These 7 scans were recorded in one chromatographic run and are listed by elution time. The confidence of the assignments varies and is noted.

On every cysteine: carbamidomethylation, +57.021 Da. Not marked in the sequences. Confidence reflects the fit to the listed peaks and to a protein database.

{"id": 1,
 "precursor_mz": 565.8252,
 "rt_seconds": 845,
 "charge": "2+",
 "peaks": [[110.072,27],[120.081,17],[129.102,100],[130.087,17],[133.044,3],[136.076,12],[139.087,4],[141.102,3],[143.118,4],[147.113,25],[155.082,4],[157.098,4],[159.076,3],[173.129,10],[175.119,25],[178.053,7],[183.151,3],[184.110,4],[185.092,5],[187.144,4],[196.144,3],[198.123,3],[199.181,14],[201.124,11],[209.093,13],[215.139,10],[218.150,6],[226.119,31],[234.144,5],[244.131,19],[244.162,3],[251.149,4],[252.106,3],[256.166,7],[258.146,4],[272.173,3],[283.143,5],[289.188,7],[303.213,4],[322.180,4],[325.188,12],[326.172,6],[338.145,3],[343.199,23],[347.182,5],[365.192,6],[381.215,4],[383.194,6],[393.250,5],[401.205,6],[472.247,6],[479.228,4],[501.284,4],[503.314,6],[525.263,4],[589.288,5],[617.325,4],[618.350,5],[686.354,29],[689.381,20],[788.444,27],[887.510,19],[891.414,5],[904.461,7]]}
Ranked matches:
1. DKVVADTLAAK (99%)
Peak annotations:
147.113: y1
218.150: y2
289.188: y3
503.314: y5
618.350: y6
689.381: y7
788.444: y8
887.510: y9
244.131: b2
343.199: b3
365.192: b7++
129.102: y1-H2O
130.087: y1-NH3
201.124: y2-NH3
226.119: b2-H2O
325.188: b3-H2O
326.172: b3-NH3
256.166: int LAA
401.205: int ADTL

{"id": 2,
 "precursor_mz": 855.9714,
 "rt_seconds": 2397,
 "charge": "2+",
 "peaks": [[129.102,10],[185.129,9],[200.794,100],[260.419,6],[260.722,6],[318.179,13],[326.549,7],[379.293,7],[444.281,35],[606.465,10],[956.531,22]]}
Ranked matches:
1. LAVNTGQAPESVLINGK (60%)
2. something unlisted (40%)
Peak annotations:
318.179: y3
956.531: y9
185.129: b2
129.102: y1-H2O

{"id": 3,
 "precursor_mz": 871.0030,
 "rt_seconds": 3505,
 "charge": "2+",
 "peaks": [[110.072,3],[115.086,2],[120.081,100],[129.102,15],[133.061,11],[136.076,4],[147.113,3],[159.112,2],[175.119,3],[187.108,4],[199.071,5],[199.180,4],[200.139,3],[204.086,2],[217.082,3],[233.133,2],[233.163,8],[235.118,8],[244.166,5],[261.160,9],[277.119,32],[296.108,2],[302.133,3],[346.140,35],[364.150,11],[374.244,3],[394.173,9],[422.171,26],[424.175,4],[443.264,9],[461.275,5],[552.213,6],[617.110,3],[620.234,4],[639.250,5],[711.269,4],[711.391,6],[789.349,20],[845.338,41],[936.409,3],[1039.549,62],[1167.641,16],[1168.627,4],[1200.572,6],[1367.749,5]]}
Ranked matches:
1. FILSIKPENVNPTLR (90%)
Peak annotations:
175.119: y1
1039.549: y9
1167.641: y10
1367.749: y12
261.160: b2
374.244: b3
461.275: b4
443.264: b4-H2O
233.163: a2
120.081: immonium F

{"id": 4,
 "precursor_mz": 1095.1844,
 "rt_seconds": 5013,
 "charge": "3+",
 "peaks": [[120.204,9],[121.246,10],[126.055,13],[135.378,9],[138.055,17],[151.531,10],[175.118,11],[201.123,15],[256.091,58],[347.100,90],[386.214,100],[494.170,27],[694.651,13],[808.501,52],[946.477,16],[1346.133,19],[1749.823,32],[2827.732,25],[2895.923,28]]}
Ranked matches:
1. [+42.0106]-SCGFVTCGPNEALVVSGCCYSKPLLVPGGR (60%)
2. something unlisted (40%)
Peak annotations:
175.118: y1
386.214: y4
808.501: y8
347.100: b3
494.170: b4
201.123: int VT

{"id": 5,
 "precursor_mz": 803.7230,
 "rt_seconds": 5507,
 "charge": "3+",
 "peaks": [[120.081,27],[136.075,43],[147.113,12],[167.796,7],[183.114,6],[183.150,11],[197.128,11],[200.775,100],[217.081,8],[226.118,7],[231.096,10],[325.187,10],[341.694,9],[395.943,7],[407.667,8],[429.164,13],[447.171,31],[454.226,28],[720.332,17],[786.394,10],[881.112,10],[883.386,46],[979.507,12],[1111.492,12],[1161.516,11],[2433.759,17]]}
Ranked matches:
1. TDTEIPLNELTADIYANCVEK (90%)
Peak annotations:
147.113: y1
720.332: y6
883.386: y7
1111.492: y9
217.081: b2
447.171: b4
429.164: b4-H2O
325.187: int PLN
454.226: int PLNE
136.075: immonium Y

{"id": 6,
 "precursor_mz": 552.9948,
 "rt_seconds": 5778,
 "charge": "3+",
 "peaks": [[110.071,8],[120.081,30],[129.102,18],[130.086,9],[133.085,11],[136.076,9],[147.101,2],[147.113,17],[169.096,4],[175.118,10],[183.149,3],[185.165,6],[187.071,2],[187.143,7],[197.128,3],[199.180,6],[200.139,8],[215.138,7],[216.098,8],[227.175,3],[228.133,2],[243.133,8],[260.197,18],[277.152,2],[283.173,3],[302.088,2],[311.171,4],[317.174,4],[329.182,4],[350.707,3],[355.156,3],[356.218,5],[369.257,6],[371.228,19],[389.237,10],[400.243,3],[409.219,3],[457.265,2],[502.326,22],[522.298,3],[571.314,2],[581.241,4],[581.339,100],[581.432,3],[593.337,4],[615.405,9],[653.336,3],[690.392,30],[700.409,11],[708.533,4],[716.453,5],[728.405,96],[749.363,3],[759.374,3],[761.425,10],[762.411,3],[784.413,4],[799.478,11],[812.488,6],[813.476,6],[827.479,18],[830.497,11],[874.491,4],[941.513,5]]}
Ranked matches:
1. IVRPDFVNTLIELK (99%)
Peak annotations:
147.113: y1
260.197: y2
389.237: y3
502.326: y4
615.405: y5
716.453: y6
830.497: y7
369.257: b3
581.339: b5
728.405: b6
827.479: b7
941.513: b8
129.102: y1-H2O
130.086: y1-NH3
371.228: y3-H2O
812.488: y7-H2O
813.476: y7-NH3
690.392: b12-H2O++
185.165: a2
700.409: a6
799.478: a7
187.143: int TL-CO
197.128: int TL-H2O
199.180: int LI-CO
215.138: int TL
216.098: int NT
227.175: int LI
243.133: int IE
311.171: int NTL-H2O
329.182: int NTL
356.218: int LIE
457.265: int TLIE
120.081: immonium F

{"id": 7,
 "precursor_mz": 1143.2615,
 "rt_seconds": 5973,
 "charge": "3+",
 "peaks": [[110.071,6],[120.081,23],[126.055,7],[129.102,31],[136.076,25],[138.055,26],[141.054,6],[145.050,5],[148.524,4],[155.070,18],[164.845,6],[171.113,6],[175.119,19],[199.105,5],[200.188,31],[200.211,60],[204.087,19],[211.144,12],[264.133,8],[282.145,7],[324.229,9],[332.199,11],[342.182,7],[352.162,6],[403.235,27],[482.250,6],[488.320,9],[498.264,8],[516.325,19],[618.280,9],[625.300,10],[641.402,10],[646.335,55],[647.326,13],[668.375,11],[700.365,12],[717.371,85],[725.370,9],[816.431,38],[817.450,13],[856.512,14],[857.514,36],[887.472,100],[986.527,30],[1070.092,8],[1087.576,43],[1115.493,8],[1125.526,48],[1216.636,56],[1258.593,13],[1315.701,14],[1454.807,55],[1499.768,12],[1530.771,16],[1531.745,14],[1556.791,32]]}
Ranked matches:
1. LKPPFPADVGLFGCPTTVTNVETVAVAPTICR (90%)
Peak annotations:
175.119: y1
646.335: y5
717.371: y6
816.431: y7
887.472: y8
986.527: y9
1087.576: y10
1216.636: y11
1315.701: y12
1530.771: y14
1499.768: b14
332.199: b6-NH3++
171.113: int GL
199.105: int PT
342.182: int PPF
625.300: int PPFPAD
120.081: immonium F

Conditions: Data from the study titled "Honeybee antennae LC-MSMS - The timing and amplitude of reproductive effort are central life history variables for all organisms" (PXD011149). Sample organism: Apis mellifera. Nurse bee antennae homogenized in liquid nitrogen, urea/thiourea/CHAPS lysis, trypsin digestion, high pH reversed-phase fractionation into 7 fractions; nano-LC-MS/MS on Q Exactive HF with EASY-nLC 1200; label-free quantification in PEAKS. Digestion enzyme: trypsin.